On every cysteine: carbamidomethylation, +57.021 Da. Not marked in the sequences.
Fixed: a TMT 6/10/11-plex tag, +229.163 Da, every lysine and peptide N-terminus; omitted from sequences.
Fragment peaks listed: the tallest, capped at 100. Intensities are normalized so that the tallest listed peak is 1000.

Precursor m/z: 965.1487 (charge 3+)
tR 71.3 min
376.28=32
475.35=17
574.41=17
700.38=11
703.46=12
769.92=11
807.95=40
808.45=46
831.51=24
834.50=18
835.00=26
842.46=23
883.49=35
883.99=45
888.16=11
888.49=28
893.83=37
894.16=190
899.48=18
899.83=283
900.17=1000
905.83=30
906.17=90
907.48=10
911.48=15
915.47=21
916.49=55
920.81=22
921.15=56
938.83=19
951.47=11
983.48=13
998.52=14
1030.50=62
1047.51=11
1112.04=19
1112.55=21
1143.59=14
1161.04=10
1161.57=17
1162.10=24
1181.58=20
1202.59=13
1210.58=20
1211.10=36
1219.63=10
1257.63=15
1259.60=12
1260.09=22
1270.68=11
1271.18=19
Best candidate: ENINNTDINKS[Phospho]NS[Phospho]QEVVK (confidence 0.99)
Mods: phosphorylation on S11 and phosphorylation on S13
Mass error: +0.1 ppm
Intensity explained: 23%
Bonds covered: 14 of 17
Protein match: Probable cytosolic iron-sulfur protein assembly protein CIAO1 homolog (PF3D7_1209400, Q8I5V5)
Protein's organism: Plasmodium falciparum
Order taken from the database: E1-N2, I3-N4, N5-T6
Assigned peaks: 376.28 (y1), 475.35 (y2), 574.41 (y3), 703.46 (y4), 831.51 (y5), 998.52 (y6), 1112.55 (y7), 1211.10 (y16^2), 700.38 (b4), 915.47 (b6), 1030.50 (b7), 1143.59 (b8), 1257.63 (b9), 807.95 (b10^2), 1259.60 (b17^2), 1181.58 (y8-H3PO4), 769.92 (y9-H3PO4^2), 883.49 (y11-H3PO4^2), 1162.10 (y16-H3PO4^2), 1202.59 (y16-NH3^2), 842.46 (b11-H3PO4^2), 899.48 (b12-H3PO4^2), 808.45 (b10^2 iso1), 883.99 (y11-H3PO4^2 iso1), 1260.09 (b17^2 iso1)

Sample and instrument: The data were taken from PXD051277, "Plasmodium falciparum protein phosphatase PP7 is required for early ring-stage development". Taxonomy: Plasmodium falciparum 3D7. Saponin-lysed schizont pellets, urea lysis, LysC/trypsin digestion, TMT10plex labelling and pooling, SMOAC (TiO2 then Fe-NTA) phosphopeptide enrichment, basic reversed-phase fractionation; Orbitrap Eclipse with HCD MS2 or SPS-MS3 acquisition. Proteins were subjected to digestion with trypsin. Instrument = Orbitrap Eclipse; fragmentation = CID.